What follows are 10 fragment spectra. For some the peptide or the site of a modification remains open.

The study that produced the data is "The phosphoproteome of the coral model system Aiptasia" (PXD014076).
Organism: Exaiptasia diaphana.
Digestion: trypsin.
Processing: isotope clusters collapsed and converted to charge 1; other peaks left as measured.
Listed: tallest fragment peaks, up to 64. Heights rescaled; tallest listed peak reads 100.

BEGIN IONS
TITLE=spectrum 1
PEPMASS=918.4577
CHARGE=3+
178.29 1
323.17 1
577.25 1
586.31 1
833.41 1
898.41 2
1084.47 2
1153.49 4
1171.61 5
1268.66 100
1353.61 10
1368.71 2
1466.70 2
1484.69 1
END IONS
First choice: LPTS[Phospho]PPPQEGSLSLPPQLAESAVNSR at M+1 (toss-up, 55%) or LPT[Phospho]SPPPQEGSLSLPPQLAESAVNSR at M+1 (long shot, 5%)
Peak assignments, assuming the first: y8 at 833.41; y11 at 1171.61; y11^2 at 586.31; y12 at 1268.66; b8 at 898.41; b10 at 1084.47; b14 at 1484.69; b11-18 at 1153.49; b13-18 at 1353.61; b14-18 at 1466.70; internal-PPQ at 323.17

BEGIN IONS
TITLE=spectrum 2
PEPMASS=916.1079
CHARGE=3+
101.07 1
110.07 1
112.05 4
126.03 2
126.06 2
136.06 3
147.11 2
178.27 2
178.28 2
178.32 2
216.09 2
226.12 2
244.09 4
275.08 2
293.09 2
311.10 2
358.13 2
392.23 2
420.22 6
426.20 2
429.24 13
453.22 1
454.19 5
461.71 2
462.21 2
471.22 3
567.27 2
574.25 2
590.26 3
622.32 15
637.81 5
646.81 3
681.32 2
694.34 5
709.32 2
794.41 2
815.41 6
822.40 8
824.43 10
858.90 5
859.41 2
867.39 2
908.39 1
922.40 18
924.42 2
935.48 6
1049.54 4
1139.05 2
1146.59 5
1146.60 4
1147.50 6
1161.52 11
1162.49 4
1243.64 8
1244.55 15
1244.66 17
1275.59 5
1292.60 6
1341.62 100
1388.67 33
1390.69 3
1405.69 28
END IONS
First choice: QN[Deamidated]GGILDVDEHILPPPQPS[Phospho]AASPGQK (very likely, 90%)
Mods: deamidation on N2 and phosphorylation on S19 | Bonds covered: 11 of 25 | Residues the ladder does not order: Q1-N2, L6-H11, P16-Q17, P18-S22, P23-Q25
Peak assignments: y1 at 147.11; y4 at 429.24; y9 at 922.40; y9^2 at 461.71; y11 at 1147.50; y11^2 at 574.25; y12 at 1244.55; y13 at 1341.62; b2 at 244.09; b4 at 358.13; b5 at 471.22; b11^2 at 590.26; b12 at 1292.60; b12^2 at 646.81; b13 at 1405.69; y9-98 at 824.43; y11-98 at 1049.54; y12-98 at 1146.59; y13-98 at 1243.64; y13-98^2 at 622.32; b5-18 at 453.22; b5-17 at 454.19; b6-17 at 567.27; b7-18 at 681.32; b11-18 at 1161.52; b11-17 at 1162.49; b12-17 at 1275.59; b12-18^2 at 637.81; b13-17 at 1388.67; b13-18^2 at 694.34; a1 at 101.07; internal-PQ at 226.12; internal-PPPQ at 420.22; imm. H at 110.07; y9^2 M+1 at 462.21

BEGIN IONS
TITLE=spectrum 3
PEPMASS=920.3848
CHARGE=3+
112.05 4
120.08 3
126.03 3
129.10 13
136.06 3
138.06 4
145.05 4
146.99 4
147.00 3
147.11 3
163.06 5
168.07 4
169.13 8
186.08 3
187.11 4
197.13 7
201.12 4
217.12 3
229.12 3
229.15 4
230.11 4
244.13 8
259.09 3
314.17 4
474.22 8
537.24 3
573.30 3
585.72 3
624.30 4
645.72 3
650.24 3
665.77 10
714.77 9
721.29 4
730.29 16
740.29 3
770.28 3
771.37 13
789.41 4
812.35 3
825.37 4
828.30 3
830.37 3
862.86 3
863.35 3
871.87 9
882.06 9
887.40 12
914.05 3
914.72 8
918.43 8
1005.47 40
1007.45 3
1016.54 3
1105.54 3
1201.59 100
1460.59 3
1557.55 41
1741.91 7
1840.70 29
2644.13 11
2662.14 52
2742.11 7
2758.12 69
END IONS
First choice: KTEDGKNS[Phospho]DDEEEPVSFFTFNDK at M+1 (likely, 80%) or KT[Phospho]EDGKNSDDEEEPVSFFTFNDK at M+1 (long shot, 10%)
Peak assignments, assuming the first: y1 at 147.11; y5 at 624.30; y6 at 771.37; y7 at 918.43; y8 at 1005.47; y10 at 1201.59; b4 at 474.22; b10^2 at 585.72; b11^2 at 650.24; b12^2 at 714.77; b13 at 1557.55; b16 at 1840.70; y1-18 at 129.10; y2-18 at 244.13; b12-98^2 at 665.77; b13-98^2 at 730.29; b13-18^2 at 770.28; b16-98^2 at 871.87; prec-98^3 at 887.40; prec-18^3 at 914.05; prec at 2758.12; internal-PV-28 at 169.13; internal-VS at 187.11; internal-PV at 197.13; internal-EE at 259.09; imm. F at 120.08

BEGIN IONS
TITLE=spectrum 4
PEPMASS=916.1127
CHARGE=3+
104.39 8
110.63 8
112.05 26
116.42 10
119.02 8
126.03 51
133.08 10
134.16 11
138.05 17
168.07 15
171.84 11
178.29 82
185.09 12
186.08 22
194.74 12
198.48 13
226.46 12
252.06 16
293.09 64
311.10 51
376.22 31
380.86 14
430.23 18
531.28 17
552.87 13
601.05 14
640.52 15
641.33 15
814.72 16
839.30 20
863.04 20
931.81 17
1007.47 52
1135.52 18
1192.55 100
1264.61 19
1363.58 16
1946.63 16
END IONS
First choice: TTVQTQQPQN[Deamidated]ALATAGQSNNNTTATGK (toss-up, 40%) or TTVQTQQPQ[Deamidated]NALATAGQSNNNTTATGK (long shot, 10%) or TTVQTQQ[Deamidated]PQNALATAGQSNNNTTATGK (long shot, 5%)
Peak assignments, assuming the first: y4 at 376.22; y10 at 1007.47; y11 at 1135.52; y12 at 1192.55; b4 at 430.23; b5 at 531.28; b2-18 at 185.09; b6-18 at 641.33

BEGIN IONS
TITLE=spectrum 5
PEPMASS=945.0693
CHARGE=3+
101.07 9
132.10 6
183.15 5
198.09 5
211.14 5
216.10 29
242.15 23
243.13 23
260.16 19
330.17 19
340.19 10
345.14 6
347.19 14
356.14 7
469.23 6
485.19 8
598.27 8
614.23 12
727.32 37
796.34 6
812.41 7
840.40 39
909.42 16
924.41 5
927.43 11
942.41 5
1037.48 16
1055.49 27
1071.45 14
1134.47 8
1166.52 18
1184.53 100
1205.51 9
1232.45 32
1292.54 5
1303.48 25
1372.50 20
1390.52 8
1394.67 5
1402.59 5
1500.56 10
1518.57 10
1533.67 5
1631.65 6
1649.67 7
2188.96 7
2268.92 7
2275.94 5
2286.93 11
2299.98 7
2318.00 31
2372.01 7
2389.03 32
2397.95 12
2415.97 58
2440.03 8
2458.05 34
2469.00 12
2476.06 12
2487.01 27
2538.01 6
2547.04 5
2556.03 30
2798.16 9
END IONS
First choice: N[Deamidated]LESGSKSEFTSSMDESEKDSHASDK (toss-up, 50%)
Peak assignments: y21^2 at 1166.52; y22 at 2389.03; y23 at 2476.06; y22-17 at 2372.01; y23-18 at 2458.05; b5-17 at 485.19; a3 at 330.17

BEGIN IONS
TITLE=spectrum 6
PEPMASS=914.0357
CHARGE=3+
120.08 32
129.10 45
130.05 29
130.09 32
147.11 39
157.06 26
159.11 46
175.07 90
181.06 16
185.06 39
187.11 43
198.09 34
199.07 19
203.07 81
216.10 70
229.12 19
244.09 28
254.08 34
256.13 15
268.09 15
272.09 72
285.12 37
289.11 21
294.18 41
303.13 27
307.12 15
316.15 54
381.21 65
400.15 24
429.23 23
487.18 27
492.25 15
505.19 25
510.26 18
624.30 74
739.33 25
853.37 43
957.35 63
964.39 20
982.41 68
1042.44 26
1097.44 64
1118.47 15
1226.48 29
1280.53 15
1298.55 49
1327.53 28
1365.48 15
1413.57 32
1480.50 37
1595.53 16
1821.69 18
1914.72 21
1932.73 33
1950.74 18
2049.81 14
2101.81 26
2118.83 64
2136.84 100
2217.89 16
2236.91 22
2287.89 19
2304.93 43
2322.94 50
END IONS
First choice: DSSQSVSVEIIDDTEDENDNESFK and a calcium ion in place of two protons (+37.947 Da), position not fixed by the fragments (very likely, 90%)
Peak assignments: y1 at 147.11; y2 at 294.18; y3 at 381.21; y4 at 510.26; y5 at 624.30; y6 at 739.33; y7 at 853.37; y8 at 982.41; y9 at 1097.44; y10 at 1226.48; y11 at 1327.53; y16 at 1950.74; y17 at 2049.81; y18 at 2136.84; y19^2 at 1118.47; y20 at 2322.94; b2 at 203.07; b5 at 505.19; b9 at 957.35; b12 at 1298.55; b13 at 1413.57; y1-18 at 129.10; y1-17 at 130.09; y4-18 at 492.25; y8-18 at 964.39; y16-18 at 1932.73; y18-18 at 2118.83; y19-18 at 2217.89; y20-18 at 2304.93; b2-18 at 185.06; b3-18 at 272.09; b4-18 at 400.15; b5-18 at 487.18; b12-18 at 1280.53; a2 at 175.07; internal-SV-28 at 159.11; internal-SV at 187.11; internal-SQ-18 at 198.09; internal-SQ at 216.10; internal-ID at 229.12; internal-EN at 244.09; internal-SSQ-18 at 285.12; internal-SSQ at 303.13; imm. F at 120.08

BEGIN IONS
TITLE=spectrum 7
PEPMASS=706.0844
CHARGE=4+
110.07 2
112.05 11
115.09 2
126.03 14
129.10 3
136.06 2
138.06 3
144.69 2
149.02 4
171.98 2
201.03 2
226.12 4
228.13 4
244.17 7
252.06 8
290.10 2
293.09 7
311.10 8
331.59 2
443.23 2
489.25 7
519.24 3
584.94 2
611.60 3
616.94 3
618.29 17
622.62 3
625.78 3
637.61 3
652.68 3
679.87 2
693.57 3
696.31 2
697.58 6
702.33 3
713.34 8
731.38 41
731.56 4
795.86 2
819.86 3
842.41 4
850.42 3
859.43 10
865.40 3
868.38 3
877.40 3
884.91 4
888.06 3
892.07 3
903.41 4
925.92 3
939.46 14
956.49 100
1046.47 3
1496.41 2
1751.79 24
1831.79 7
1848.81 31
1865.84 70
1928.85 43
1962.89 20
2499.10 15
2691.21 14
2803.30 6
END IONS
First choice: INNTDKNNN[Deamidated]GKPNPNDNPQLEMNPK (toss-up, 55%) or INNTDKN[Deamidated]NNGKPNPNDNPQLEMNPK (long shot, 10%) or INNTDKNN[Deamidated]NGKPNPNDNPQLEMNPK (long shot, 10%) or INNTDKNNNGKPN[Deamidated]PNDNPQLEMNPK (long shot, 10%)
Peak assignments, assuming the first: y2 at 244.17; y4 at 489.25; y5 at 618.29; y6 at 731.38; y7 at 859.43; y8 at 956.49; y23^3 at 865.40; y24^3 at 903.41; b2 at 228.13; b4 at 443.23; b13^2 at 713.34; b16 at 1751.79; b17 at 1865.84; b17^3 at 622.62; b18 at 1962.89; y1-18 at 129.10; y7-17 at 842.41; y8-17 at 939.46; y14-17^2 at 795.86; y24-17 at 2691.21; b17-17 at 1848.81; internal-PQ at 226.12

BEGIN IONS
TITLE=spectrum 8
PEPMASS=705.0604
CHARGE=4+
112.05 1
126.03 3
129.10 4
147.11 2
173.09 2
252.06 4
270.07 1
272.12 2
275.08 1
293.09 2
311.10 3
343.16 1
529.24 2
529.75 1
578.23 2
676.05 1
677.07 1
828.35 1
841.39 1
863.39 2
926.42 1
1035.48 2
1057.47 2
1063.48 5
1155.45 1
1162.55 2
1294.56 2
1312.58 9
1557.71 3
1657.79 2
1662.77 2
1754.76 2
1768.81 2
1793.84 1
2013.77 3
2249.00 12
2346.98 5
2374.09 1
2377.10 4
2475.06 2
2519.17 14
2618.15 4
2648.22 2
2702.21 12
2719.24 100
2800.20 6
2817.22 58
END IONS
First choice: AEAAKPDENHVEENKPAEESQS[Phospho]AEK (toss-up, 45%) or AEAAKPDENHVEENKPAEES[Phospho]QSAEK (toss-up, 45%)
Peak assignments, assuming the first: y1 at 147.11; y10 at 1155.45; y10^2 at 578.23; y14^2 at 828.35; y15 at 1754.76; y20 at 2346.98; y21 at 2475.06; b3 at 272.12; b4 at 343.16; b9 at 926.42; b10 at 1063.48; b11 at 1162.55; b15 at 1662.77; y1-18 at 129.10; y10-98 at 1057.47; y10-98^2 at 529.24; y14-98 at 1557.71; y16-98 at 1793.84; y20-98 at 2249.00; y21-98 at 2377.10; y23-98 at 2519.17; y24-98 at 2648.22; a2 at 173.09; a10 at 1035.48; prec at 2817.22

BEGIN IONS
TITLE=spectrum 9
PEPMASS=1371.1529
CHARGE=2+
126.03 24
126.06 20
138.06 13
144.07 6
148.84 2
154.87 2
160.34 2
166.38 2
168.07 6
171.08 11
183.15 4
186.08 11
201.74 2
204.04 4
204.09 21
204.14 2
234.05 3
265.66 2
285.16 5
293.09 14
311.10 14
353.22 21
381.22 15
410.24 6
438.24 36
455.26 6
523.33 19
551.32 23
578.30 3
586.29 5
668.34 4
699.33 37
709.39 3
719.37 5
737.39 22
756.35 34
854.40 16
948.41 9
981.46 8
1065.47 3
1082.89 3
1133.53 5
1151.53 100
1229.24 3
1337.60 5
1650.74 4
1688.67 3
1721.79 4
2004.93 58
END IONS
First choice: GEP[Oxidation]GPIGIP[Oxidation]GLAGQQGEP[Oxidation]GPQGP[Oxidation]P[Oxidation]GPDGK (long shot, 30%)
Peak assignments: y2 at 204.14; y6 at 586.29; y7 at 699.33; y8 at 756.35; y10 at 981.46; y12 at 1151.53; y14 at 1337.60; y17 at 1650.74; y18 at 1721.79; y21 at 2004.93; b8 at 737.39; y12-18 at 1133.53; b8-18 at 719.37; a8 at 709.39; internal-P[Oxidation]G at 171.08; internal-P[Oxidation]GPI at 381.22; internal-P[Oxidation]GPIG at 438.24; internal-P[Oxidation]GPIGI at 551.32

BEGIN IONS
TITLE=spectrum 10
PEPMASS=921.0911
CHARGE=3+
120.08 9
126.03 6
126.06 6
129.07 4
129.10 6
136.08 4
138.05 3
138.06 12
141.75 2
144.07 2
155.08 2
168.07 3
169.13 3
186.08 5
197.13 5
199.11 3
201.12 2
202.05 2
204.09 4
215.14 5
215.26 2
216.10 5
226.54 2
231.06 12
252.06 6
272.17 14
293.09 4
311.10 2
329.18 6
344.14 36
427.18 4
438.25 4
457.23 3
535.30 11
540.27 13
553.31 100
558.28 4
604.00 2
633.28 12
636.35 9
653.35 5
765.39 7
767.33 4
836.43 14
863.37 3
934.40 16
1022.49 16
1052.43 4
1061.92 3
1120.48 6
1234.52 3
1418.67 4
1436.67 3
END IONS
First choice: DDLLTLNVENTPTTNGEAETPPS[Phospho]PR (likely, 80%) or DDLLTLNVENTPTTNGEAET[Phospho]PPSPR (long shot, 20%)
Peak assignments, assuming the first: y2 at 272.17; y5 at 633.28; y7 at 863.37; y8 at 934.40; y10 at 1120.48; y11 at 1234.52; y14^2 at 767.33; b2 at 231.06; b3 at 344.14; b4 at 457.23; b5 at 558.28; y4-98 at 438.25; y5-98 at 535.30; y6-98 at 636.35; y7-98 at 765.39; y8-98 at 836.43; y10-98 at 1022.49; b5-18 at 540.27; b6-18 at 653.35; internal-LT-18 at 197.13; internal-TP at 199.11; internal-LT at 215.14; internal-NT at 216.10; internal-TLN at 329.18